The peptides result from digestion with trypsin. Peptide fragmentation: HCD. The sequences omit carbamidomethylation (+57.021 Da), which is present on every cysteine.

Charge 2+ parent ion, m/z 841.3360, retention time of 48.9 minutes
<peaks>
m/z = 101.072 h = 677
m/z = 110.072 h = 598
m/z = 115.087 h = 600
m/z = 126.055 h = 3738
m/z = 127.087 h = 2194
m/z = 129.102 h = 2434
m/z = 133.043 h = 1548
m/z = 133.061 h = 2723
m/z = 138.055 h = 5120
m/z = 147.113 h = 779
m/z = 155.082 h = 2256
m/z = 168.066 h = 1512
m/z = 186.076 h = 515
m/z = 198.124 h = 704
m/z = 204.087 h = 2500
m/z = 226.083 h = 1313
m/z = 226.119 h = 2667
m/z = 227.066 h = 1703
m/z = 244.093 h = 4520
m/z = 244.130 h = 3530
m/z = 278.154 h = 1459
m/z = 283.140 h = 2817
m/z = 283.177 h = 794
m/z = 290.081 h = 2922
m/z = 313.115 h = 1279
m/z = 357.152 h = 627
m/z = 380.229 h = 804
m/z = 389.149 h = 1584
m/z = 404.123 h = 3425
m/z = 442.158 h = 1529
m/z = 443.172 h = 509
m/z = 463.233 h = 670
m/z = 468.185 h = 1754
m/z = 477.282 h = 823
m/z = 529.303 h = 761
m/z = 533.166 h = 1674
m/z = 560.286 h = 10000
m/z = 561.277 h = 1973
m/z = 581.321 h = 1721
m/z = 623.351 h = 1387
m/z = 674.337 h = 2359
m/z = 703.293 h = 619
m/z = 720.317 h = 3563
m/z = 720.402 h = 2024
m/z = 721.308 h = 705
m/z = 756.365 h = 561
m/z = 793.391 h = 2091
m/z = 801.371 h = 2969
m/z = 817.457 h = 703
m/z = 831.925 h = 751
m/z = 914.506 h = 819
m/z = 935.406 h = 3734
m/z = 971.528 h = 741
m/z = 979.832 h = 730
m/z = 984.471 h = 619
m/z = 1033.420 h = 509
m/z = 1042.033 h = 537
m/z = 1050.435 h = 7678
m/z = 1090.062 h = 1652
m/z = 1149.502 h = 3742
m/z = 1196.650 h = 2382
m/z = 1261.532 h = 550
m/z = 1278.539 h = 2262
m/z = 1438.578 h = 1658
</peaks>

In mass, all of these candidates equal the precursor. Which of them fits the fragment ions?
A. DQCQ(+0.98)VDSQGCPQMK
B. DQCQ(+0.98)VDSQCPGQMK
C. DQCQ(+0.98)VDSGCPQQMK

(B)

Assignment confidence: almost certain
Labelled peaks: y(1) 147.11; y(2) 278.15; y(4) 463.23; y(5) 560.29; y(6) 720.32; y(8) 935.41; y(9) 1050.44; y(10) 1149.50; y(11) 1278.54; y(12) 1438.58; b(2) 244.09; b(3) 404.12; b(4) 533.17; y(1)-H2O 129.10; y(6)-NH3 703.29; b(2)-H2O 226.08; b(2)-NH3 227.07; int. PG-CO 127.09; int. PG 155.08; int. PGQ 283.14; int. CQ(+0.98) 290.08; int. CQ(+0.98)V 389.15; int. QCPG 443.17; immonium Q 101.07; immonium C(cam) 133.04